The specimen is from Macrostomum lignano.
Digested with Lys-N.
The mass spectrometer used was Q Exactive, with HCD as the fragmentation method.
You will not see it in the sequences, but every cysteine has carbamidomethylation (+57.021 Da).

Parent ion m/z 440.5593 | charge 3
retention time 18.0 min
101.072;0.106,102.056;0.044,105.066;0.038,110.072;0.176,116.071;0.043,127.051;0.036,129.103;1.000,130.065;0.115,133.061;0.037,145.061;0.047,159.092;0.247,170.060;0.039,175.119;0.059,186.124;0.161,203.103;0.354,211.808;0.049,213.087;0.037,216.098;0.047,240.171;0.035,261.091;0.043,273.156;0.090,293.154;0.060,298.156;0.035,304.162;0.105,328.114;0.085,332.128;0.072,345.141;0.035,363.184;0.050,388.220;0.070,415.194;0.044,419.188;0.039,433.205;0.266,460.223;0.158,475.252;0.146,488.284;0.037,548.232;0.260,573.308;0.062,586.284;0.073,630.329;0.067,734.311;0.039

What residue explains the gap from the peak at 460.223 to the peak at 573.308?
Measured gap 113.085 versus residue mass 113.084: a match to leucine or isoleucine (L/I).

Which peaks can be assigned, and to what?
203.103 is y2, 388.220 is y4, 475.252 is y5, 460.223 is b4, 573.308 is b5, 630.329 is b6, 586.284 is y6-NH3, 293.154 is y6-H2O^2, 273.156 is internal SGK, 332.128 is internal MEA, 101.072 is imm(Q), 102.056 is imm(E)

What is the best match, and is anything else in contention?
1. KMEALGSQSGKPS - 99%

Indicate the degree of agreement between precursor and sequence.
The expected m/z is 440.5590, making the error +0.7 ppm.

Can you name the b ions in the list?
b4, b5 and b6.

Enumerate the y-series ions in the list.
y2, y4 and y5.